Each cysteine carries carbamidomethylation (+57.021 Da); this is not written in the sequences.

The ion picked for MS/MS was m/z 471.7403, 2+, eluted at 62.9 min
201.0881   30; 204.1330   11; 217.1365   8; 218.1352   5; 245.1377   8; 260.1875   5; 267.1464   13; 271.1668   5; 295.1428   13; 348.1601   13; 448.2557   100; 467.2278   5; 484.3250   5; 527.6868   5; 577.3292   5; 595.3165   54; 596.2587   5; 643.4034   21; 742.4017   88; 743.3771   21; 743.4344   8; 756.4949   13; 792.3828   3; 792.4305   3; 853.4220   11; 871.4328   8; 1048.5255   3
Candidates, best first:
- AEFFPFGK	0.99
Elemental formula: C48H63N9O11; Calculated monoisotopic mass: 941.4647 Da; Precursor error: +1.4 ppm; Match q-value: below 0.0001; Protein match: Nidogen 1 (nid1a, A0A8C7NN62); Residues: 28-35
Fragment ions: 201.0881 is b(2), 204.1330 is y(2), 295.1428 is internal FF, 348.1601 is b(3), 448.2557 is y(4), 595.3165 is y(5), 742.4017 is y(6), 853.4220 is y(7)-H2O, 871.4328 is y(7)

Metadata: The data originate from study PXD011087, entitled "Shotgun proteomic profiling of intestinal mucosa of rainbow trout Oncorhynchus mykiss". Species of origin: Oncorhynchus mykiss. Sample conditions: material: posterior intestinal mucosa; treatment: mock exposure (sterile tryptic soya broth); time: 3 days post exposure; extract: FASP tryptic digest. The proteins had been digested by trypsin. Measured on TripleTOF 5600.